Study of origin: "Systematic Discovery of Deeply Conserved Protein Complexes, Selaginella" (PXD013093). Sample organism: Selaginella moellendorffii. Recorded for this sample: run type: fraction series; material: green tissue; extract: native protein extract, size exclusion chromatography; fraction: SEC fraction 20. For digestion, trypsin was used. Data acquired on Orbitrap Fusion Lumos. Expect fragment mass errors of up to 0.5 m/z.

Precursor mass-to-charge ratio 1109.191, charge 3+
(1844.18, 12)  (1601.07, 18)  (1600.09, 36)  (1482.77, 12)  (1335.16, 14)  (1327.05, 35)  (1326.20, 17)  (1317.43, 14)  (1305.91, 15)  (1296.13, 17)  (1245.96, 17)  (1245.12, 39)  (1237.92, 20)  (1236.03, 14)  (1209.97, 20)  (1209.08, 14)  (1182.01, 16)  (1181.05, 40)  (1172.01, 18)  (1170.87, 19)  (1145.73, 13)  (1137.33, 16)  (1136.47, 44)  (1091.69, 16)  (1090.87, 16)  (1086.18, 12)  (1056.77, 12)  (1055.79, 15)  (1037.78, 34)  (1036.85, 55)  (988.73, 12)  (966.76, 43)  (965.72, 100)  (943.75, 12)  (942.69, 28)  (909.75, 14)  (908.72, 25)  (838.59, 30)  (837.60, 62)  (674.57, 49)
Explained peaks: none made
Proposed sequence: none found